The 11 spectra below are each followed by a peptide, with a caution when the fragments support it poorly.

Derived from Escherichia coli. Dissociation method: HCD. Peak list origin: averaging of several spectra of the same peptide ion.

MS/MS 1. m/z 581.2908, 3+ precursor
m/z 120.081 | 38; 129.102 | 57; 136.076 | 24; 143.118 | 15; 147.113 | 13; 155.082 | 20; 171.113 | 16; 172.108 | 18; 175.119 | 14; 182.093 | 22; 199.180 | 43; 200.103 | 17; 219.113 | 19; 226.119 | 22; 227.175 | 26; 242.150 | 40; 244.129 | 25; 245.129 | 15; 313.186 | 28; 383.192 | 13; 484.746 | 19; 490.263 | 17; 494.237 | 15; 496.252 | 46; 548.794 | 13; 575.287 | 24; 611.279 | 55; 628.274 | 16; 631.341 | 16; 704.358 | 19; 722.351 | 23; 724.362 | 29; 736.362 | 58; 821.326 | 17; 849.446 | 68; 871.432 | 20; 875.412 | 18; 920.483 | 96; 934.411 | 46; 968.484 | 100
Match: QAVTMDKPFLN(deam)AYSR
Estimated confidence: very high
Organism: Escherichia coli
Explained peaks:
m/z 120.081 | 38 <F immonium>; 129.102 | 57 <n/a>; 136.076 | 24 <Y immonium>; 143.118 | 15 <AV-CO internal>; 147.113 | 13 <n/a>; 155.082 | 20 <n/a>; 171.113 | 16 <AV internal>; 172.108 | 18 <a2>; 175.119 | 14 <y1>; 182.093 | 22 <b2-H2O>; 199.180 | 43 <n/a>; 200.103 | 17 <b2>; 219.113 | 19 <n/a>; 226.119 | 22 <n/a>; 227.175 | 26 <n/a>; 242.150 | 40 <n/a>; 244.129 | 25 <DK internal>; 245.129 | 15 <PF internal>; 313.186 | 28 <n/a>; 383.192 | 13 <b4-NH3>; 484.746 | 19 <y8^2>; 490.263 | 17 <n/a>; 494.237 | 15 <n/a>; 496.252 | 46 <y4>; 548.794 | 13 <y9^2>; 575.287 | 24 <precursor-H2O^3>; 611.279 | 55 <y5>; 628.274 | 16 <b6-H2O>; 631.341 | 16 <n/a>; 704.358 | 19 <n/a>; 722.351 | 23 <y12^2>; 724.362 | 29 <y6>; 736.362 | 58 <n/a>; 821.326 | 17 <n/a>; 849.446 | 68 <n/a>; 871.432 | 20 <b8>; 875.412 | 18 <n/a>; 920.483 | 96 <n/a>; 934.411 | 46 <n/a>; 968.484 | 100 <y8>

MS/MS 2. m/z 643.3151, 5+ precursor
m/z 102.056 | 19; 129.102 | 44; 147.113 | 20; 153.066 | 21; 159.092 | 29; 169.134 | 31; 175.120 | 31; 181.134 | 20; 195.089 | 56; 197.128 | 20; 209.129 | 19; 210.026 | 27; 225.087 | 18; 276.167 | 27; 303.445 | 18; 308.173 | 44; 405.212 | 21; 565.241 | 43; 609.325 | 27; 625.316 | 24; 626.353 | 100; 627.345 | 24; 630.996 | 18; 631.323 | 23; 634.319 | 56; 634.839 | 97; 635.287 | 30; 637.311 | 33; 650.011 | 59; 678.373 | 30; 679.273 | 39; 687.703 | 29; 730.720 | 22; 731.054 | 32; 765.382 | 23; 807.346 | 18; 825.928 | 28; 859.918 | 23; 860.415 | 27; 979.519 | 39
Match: PVKEPIPVRPTAHYTM(ox)GGIETDQNC(cam)ETR
Estimated confidence: high
Organism: Escherichia coli
Explained peaks:
m/z 102.056 | 19 <E immonium>; 129.102 | 44 <n/a>; 147.113 | 20 <n/a>; 153.066 | 21 <n/a>; 159.092 | 29 <n/a>; 169.134 | 31 <a2>; 175.120 | 31 <y1>; 181.134 | 20 <n/a>; 195.089 | 56 <n/a>; 197.128 | 20 <b2>; 209.129 | 19 <n/a>; 210.026 | 27 <n/a>; 225.087 | 18 <n/a>; 276.167 | 27 <y2>; 303.445 | 18 <n/a>; 308.173 | 44 <n/a>; 405.212 | 21 <y3>; 565.241 | 43 <y4>; 609.325 | 27 <n/a>; 625.316 | 24 <n/a>; 626.353 | 100 <n/a>; 627.345 | 24 <n/a>; 630.996 | 18 <b17^3>; 631.323 | 23 <b17^3 isotope>; 634.319 | 56 <n/a>; 634.839 | 97 <n/a>; 635.287 | 30 <n/a>; 637.311 | 33 <n/a>; 650.011 | 59 <b18^3>; 678.373 | 30 <n/a>; 679.273 | 39 <n/a>; 687.703 | 29 <b19^3>; 730.720 | 22 <b20^3>; 731.054 | 32 <b20^3 isotope>; 765.382 | 23 <n/a>; 807.346 | 18 <y6>; 825.928 | 28 <n/a>; 859.918 | 23 <n/a>; 860.415 | 27 <n/a>; 979.519 | 39 <n/a>

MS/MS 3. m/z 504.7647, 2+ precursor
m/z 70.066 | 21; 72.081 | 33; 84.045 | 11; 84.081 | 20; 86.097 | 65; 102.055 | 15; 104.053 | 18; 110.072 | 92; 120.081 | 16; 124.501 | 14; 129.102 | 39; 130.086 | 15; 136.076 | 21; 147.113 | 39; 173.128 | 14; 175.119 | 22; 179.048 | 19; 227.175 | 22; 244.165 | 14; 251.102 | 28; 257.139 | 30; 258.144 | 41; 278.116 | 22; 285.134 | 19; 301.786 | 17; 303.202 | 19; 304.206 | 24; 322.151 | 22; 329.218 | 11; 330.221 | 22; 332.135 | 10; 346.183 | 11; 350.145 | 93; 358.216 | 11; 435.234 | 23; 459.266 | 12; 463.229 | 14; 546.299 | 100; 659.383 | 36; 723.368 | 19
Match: Q(pyro)THISLNGR
Estimated confidence: very high
Organism: Escherichia coli
Explained peaks:
m/z 70.066 | 21 <n/a>; 72.081 | 33 <n/a>; 84.045 | 11 <a1>; 84.081 | 20 <n/a>; 86.097 | 65 <L/I immonium>; 102.055 | 15 <n/a>; 104.053 | 18 <n/a>; 110.072 | 92 <H immonium>; 120.081 | 16 <n/a>; 124.501 | 14 <n/a>; 129.102 | 39 <n/a>; 130.086 | 15 <n/a>; 136.076 | 21 <n/a>; 147.113 | 39 <n/a>; 173.128 | 14 <n/a>; 175.119 | 22 <y1>; 179.048 | 19 <n/a>; 227.175 | 22 <n/a>; 244.165 | 14 <n/a>; 251.102 | 28 <n/a>; 257.139 | 30 <n/a>; 258.144 | 41 <n/a>; 278.116 | 22 <n/a>; 285.134 | 19 <n/a>; 301.786 | 17 <n/a>; 303.202 | 19 <n/a>; 304.206 | 24 <n/a>; 322.151 | 22 <a3>; 329.218 | 11 <n/a>; 330.221 | 22 <n/a>; 332.135 | 10 <b3-H2O>; 346.183 | 11 <y3>; 350.145 | 93 <b3>; 358.216 | 11 <n/a>; 435.234 | 23 <a4>; 459.266 | 12 <y4>; 463.229 | 14 <b4>; 546.299 | 100 <y5>; 659.383 | 36 <y6>; 723.368 | 19 <n/a>

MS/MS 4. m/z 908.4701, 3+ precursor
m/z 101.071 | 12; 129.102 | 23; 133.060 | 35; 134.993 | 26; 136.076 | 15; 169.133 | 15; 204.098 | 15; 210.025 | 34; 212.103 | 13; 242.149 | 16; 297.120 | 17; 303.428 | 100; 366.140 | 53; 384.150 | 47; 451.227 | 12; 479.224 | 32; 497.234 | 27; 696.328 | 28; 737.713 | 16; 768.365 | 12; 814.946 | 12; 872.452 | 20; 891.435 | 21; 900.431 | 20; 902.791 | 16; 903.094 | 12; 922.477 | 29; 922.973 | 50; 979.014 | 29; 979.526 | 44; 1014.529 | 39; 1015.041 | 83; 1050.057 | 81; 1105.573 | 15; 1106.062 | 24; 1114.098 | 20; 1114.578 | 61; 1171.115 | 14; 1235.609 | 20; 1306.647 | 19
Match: Q(pyro)NASLQAAITDAEQRGELALKDAQAK
Estimated confidence: high
Explained peaks:
m/z 101.071 | 12 <Q immonium>; 129.102 | 23 <y1-H2O>; 133.060 | 35 <n/a>; 134.993 | 26 <n/a>; 136.076 | 15 <n/a>; 169.133 | 15 <n/a>; 204.098 | 15 <n/a>; 210.025 | 34 <n/a>; 212.103 | 13 <n/a>; 242.149 | 16 <n/a>; 297.120 | 17 <b3>; 303.428 | 100 <n/a>; 366.140 | 53 <b4-H2O>; 384.150 | 47 <b4>; 451.227 | 12 <n/a>; 479.224 | 32 <b5-H2O>; 497.234 | 27 <b5>; 696.328 | 28 <b7>; 737.713 | 16 <n/a>; 768.365 | 12 <n/a>; 814.946 | 12 <n/a>; 872.452 | 20 <n/a>; 891.435 | 21 <n/a>; 900.431 | 20 <n/a>; 902.791 | 16 <precursor-NH3^3>; 903.094 | 12 <n/a>; 922.477 | 29 <y17^2>; 922.973 | 50 <y17^2 isotope>; 979.014 | 29 <y18^2>; 979.526 | 44 <y18^2 isotope>; 1014.529 | 39 <y19^2>; 1015.041 | 83 <y19^2 isotope>; 1050.057 | 81 <y20^2>; 1105.573 | 15 <y21-NH3^2>; 1106.062 | 24 <y21-NH3^2 isotope>; 1114.098 | 20 <y21^2>; 1114.578 | 61 <n/a>; 1171.115 | 14 <n/a>; 1235.609 | 20 <n/a>; 1306.647 | 19 <n/a>

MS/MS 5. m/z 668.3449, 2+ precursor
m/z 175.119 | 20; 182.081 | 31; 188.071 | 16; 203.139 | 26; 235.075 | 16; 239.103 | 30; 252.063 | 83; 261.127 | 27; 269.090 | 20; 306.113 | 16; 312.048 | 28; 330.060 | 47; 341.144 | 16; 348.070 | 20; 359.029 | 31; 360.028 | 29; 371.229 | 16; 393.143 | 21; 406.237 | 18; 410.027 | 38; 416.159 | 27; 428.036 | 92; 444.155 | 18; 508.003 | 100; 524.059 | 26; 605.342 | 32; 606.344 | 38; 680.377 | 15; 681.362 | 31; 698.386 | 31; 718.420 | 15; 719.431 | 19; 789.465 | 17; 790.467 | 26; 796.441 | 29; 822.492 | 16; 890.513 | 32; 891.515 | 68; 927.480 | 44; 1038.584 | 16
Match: QTQIN(deam)LLSSM(ox)AI
Estimated confidence: low
Explained peaks:
m/z 175.119 | 20 <n/a>; 182.081 | 31 <n/a>; 188.071 | 16 <n/a>; 203.139 | 26 <y2>; 235.075 | 16 <n/a>; 239.103 | 30 <n/a>; 252.063 | 83 <n/a>; 261.127 | 27 <n/a>; 269.090 | 20 <n/a>; 306.113 | 16 <n/a>; 312.048 | 28 <n/a>; 330.060 | 47 <n/a>; 341.144 | 16 <b3-NH3>; 348.070 | 20 <n/a>; 359.029 | 31 <n/a>; 360.028 | 29 <n/a>; 371.229 | 16 <n/a>; 393.143 | 21 <n/a>; 406.237 | 18 <n/a>; 410.027 | 38 <n/a>; 416.159 | 27 <n/a>; 428.036 | 92 <n/a>; 444.155 | 18 <n/a>; 508.003 | 100 <n/a>; 524.059 | 26 <n/a>; 605.342 | 32 <n/a>; 606.344 | 38 <n/a>; 680.377 | 15 <n/a>; 681.362 | 31 <b6-H2O>; 698.386 | 31 <n/a>; 718.420 | 15 <n/a>; 719.431 | 19 <n/a>; 789.465 | 17 <n/a>; 790.467 | 26 <n/a>; 796.441 | 29 <n/a>; 822.492 | 16 <n/a>; 890.513 | 32 <n/a>; 891.515 | 68 <n/a>; 927.480 | 44 <n/a>; 1038.584 | 16 <n/a>

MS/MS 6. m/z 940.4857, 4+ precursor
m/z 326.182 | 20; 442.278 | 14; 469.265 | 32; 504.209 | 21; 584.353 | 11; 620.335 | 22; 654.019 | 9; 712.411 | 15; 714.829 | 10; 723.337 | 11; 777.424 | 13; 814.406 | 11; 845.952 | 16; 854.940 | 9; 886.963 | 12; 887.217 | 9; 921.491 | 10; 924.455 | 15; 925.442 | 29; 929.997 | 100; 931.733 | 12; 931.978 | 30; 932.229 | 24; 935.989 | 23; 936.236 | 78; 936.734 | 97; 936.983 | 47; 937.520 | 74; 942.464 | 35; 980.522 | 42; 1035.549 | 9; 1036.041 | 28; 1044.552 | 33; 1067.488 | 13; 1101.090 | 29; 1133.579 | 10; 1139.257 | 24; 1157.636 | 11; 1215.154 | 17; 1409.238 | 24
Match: QSKPASSQQPYQDLLQTPAHTTAQSKPQQAAPVAR
Estimated confidence: high
Organism: Escherichia coli
Explained peaks:
m/z 326.182 | 20 <b3-H2O>; 442.278 | 14 <y4>; 469.265 | 32 <y9^2>; 504.209 | 21 <PYQD internal>; 584.353 | 11 <y6>; 620.335 | 22 <y18^3>; 654.019 | 9 <y19^3>; 712.411 | 15 <y7>; 714.829 | 10 <b13-NH3^2>; 723.337 | 11 <b13^2>; 777.424 | 13 <y15^2>; 814.406 | 11 <b8>; 845.952 | 16 <y16^2>; 854.940 | 9 <n/a>; 886.963 | 12 <n/a>; 887.217 | 9 <n/a>; 921.491 | 10 <y18-NH3^2>; 924.455 | 15 <b9-H2O>; 925.442 | 29 <b9-NH3>; 929.997 | 100 <y18^2>; 931.733 | 12 <n/a>; 931.978 | 30 <n/a>; 932.229 | 24 <n/a>; 935.989 | 23 <precursor-H2O^4>; 936.236 | 78 <precursor-NH3^4>; 936.734 | 97 <n/a>; 936.983 | 47 <n/a>; 937.520 | 74 <y9>; 942.464 | 35 <b9>; 980.522 | 42 <y19^2>; 1035.549 | 9 <y20-H2O^2>; 1036.041 | 28 <y20-NH3^2>; 1044.552 | 33 <y20^2>; 1067.488 | 13 <n/a>; 1101.090 | 29 <y21^2>; 1133.579 | 10 <n/a>; 1139.257 | 24 <y32^3>; 1157.636 | 11 <y22^2>; 1215.154 | 17 <y23^2>; 1409.238 | 24 <y26^2>

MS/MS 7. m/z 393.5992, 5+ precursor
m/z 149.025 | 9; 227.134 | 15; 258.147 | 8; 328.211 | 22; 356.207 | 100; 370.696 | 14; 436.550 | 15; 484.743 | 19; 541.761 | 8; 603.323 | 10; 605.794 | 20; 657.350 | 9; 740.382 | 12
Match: RAGAPFGPGANPMHGRDQK
Estimated confidence: high
Organism: Escherichia coli
Explained peaks:
m/z 149.025 | 9 <n/a>; 227.134 | 15 <b5^2>; 258.147 | 8 <y2-NH3>; 328.211 | 22 <a4>; 356.207 | 100 <b4>; 370.696 | 14 <y6^2>; 436.550 | 15 <y12^3>; 484.743 | 19 <y8^2>; 541.761 | 8 <y9^2>; 603.323 | 10 <y5>; 605.794 | 20 <y11^2>; 657.350 | 9 <b7>; 740.382 | 12 <y6>

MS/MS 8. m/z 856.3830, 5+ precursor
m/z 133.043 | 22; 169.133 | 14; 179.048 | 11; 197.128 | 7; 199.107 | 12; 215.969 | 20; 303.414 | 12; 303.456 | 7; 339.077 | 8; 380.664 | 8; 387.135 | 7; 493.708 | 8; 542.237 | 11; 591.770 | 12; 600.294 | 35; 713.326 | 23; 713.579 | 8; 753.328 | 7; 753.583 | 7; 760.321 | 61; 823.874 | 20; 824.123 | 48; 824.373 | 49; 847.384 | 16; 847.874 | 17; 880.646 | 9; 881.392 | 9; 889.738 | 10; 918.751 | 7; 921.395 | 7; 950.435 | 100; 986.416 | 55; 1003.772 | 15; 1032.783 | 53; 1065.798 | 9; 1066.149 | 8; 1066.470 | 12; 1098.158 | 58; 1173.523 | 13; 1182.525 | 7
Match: RC(cam)PSVC(cam)PEPVSC(cam)PSTSC(cam)RPLSC(cam)SPGSSASAIC(cam)RPTC(cam)PR
Estimated confidence: low
Explained peaks:
m/z 133.043 | 22 <C(cam) immonium>; 169.133 | 14 <PV-CO internal>; 179.048 | 11 <n/a>; 197.128 | 7 <PV internal>; 199.107 | 12 <PT internal>; 215.969 | 20 <n/a>; 303.414 | 12 <n/a>; 303.456 | 7 <n/a>; 339.077 | 8 <n/a>; 380.664 | 8 <b6^2>; 387.135 | 7 <C(cam)PE internal>; 493.708 | 8 <b8^2>; 542.237 | 11 <b9^2>; 591.770 | 12 <b10^2>; 600.294 | 35 <b5>; 713.326 | 23 <n/a>; 713.579 | 8 <n/a>; 753.328 | 7 <n/a>; 753.583 | 7 <n/a>; 760.321 | 61 <b6>; 823.874 | 20 <n/a>; 824.123 | 48 <n/a>; 824.373 | 49 <n/a>; 847.384 | 16 <n/a>; 847.874 | 17 <n/a>; 880.646 | 9 <n/a>; 881.392 | 9 <n/a>; 889.738 | 10 <n/a>; 918.751 | 7 <n/a>; 921.395 | 7 <n/a>; 950.435 | 100 <y26^3>; 986.416 | 55 <b8>; 1003.772 | 15 <y27^3>; 1032.783 | 53 <y28^3>; 1065.798 | 9 <y29^3>; 1066.149 | 8 <y29^3 isotope>; 1066.470 | 12 <y29^3 2nd isotope>; 1098.158 | 58 <y30^3>; 1173.523 | 13 <y32^3>; 1182.525 | 7 <b10>

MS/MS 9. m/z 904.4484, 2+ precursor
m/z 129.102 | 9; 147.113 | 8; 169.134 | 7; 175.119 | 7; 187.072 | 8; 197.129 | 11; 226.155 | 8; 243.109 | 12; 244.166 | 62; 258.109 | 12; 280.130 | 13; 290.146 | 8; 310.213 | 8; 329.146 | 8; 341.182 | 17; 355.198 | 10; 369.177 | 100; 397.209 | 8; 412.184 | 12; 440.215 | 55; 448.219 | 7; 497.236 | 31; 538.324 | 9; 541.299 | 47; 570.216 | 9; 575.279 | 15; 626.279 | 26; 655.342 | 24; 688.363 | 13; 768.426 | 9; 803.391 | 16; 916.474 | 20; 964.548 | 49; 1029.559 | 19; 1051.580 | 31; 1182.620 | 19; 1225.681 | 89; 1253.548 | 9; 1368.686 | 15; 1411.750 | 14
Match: Q(pyro)SVAAGEMSPVINPAEPK
Estimated confidence: very high
Explained peaks:
m/z 129.102 | 9 <y1-H2O>; 147.113 | 8 <y1>; 169.134 | 7 <PV-CO internal>; 175.119 | 7 <n/a>; 187.072 | 8 <GE internal>; 197.129 | 11 <PV internal>; 226.155 | 8 <y2-H2O>; 243.109 | 12 <n/a>; 244.166 | 62 <y2>; 258.109 | 12 <AGE internal>; 280.130 | 13 <b3-H2O>; 290.146 | 8 <n/a>; 310.213 | 8 <PVI internal>; 329.146 | 8 <AAGE internal>; 341.182 | 17 <a4>; 355.198 | 10 <y3-H2O>; 369.177 | 100 <b4>; 397.209 | 8 <n/a>; 412.184 | 12 <NPAE internal>; 440.215 | 55 <b5>; 448.219 | 7 <n/a>; 497.236 | 31 <b6>; 538.324 | 9 <n/a>; 541.299 | 47 <y5>; 570.216 | 9 <n/a>; 575.279 | 15 <n/a>; 626.279 | 26 <b7>; 655.342 | 24 <y6>; 688.363 | 13 <n/a>; 768.426 | 9 <y7>; 803.391 | 16 <n/a>; 916.474 | 20 <n/a>; 964.548 | 49 <y9>; 1029.559 | 19 <n/a>; 1051.580 | 31 <y10>; 1182.620 | 19 <y11>; 1225.681 | 89 <n/a>; 1253.548 | 9 <n/a>; 1368.686 | 15 <y13>; 1411.750 | 14 <n/a>

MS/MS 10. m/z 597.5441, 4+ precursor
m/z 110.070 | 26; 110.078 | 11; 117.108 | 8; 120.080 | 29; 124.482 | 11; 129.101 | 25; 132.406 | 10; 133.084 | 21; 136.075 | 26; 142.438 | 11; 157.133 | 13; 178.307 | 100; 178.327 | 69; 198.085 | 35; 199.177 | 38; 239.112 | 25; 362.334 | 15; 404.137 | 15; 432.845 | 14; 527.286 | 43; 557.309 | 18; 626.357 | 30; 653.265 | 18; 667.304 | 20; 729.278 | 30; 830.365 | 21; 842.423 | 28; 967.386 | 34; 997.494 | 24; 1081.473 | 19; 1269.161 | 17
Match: RAIGEVTDVVEKEMYTFEDR
Estimated confidence: high
Organism: Escherichia coli
Explained peaks:
m/z 110.070 | 26 <n/a>; 110.078 | 11 <n/a>; 117.108 | 8 <n/a>; 120.080 | 29 <F immonium>; 124.482 | 11 <n/a>; 129.101 | 25 <n/a>; 132.406 | 10 <n/a>; 133.084 | 21 <n/a>; 136.075 | 26 <Y immonium>; 142.438 | 11 <n/a>; 157.133 | 13 <n/a>; 178.307 | 100 <n/a>; 178.327 | 69 <n/a>; 198.085 | 35 <n/a>; 199.177 | 38 <n/a>; 239.112 | 25 <n/a>; 362.334 | 15 <n/a>; 404.137 | 15 <n/a>; 432.845 | 14 <n/a>; 527.286 | 43 <b5>; 557.309 | 18 <n/a>; 626.357 | 30 <b6>; 653.265 | 18 <n/a>; 667.304 | 20 <y5>; 729.278 | 30 <n/a>; 830.365 | 21 <y6>; 842.423 | 28 <b8>; 967.386 | 34 <n/a>; 997.494 | 24 <n/a>; 1081.473 | 19 <n/a>; 1269.161 | 17 <n/a>

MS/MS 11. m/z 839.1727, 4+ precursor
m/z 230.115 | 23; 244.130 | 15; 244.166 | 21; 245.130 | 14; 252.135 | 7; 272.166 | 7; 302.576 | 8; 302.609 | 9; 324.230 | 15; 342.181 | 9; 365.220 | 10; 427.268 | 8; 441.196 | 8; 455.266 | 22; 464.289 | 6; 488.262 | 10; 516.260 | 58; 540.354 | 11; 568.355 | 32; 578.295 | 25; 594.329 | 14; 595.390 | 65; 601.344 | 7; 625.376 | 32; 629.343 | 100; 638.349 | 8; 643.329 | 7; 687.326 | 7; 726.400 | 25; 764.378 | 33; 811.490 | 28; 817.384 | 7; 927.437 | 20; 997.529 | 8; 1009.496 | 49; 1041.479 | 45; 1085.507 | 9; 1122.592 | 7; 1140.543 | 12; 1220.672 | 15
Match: QTDLQTYLTAN(deam)TPKPLLEGQVNYWGNYPK
Estimated confidence: high
Organism: Escherichia coli
Explained peaks:
m/z 230.115 | 23 <b2>; 244.130 | 15 <n/a>; 244.166 | 21 <y2>; 245.130 | 14 <n/a>; 252.135 | 7 <n/a>; 272.166 | 7 <n/a>; 302.576 | 8 <n/a>; 302.609 | 9 <n/a>; 324.230 | 15 <PLL internal>; 342.181 | 9 <QVN internal>; 365.220 | 10 <n/a>; 427.268 | 8 <n/a>; 441.196 | 8 <b4-NH3>; 455.266 | 22 <n/a>; 464.289 | 6 <n/a>; 488.262 | 10 <n/a>; 516.260 | 58 <n/a>; 540.354 | 11 <n/a>; 568.355 | 32 <n/a>; 578.295 | 25 <y5>; 594.329 | 14 <n/a>; 595.390 | 65 <n/a>; 601.344 | 7 <n/a>; 625.376 | 32 <n/a>; 629.343 | 100 <n/a>; 638.349 | 8 <PLLEGQ internal>; 643.329 | 7 <n/a>; 687.326 | 7 <b6>; 726.400 | 25 <n/a>; 764.378 | 33 <y6>; 811.490 | 28 <n/a>; 817.384 | 7 <n/a>; 927.437 | 20 <y7>; 997.529 | 8 <n/a>; 1009.496 | 49 <n/a>; 1041.479 | 45 <y8>; 1085.507 | 9 <n/a>; 1122.592 | 7 <n/a>; 1140.543 | 12 <y9>; 1220.672 | 15 <n/a>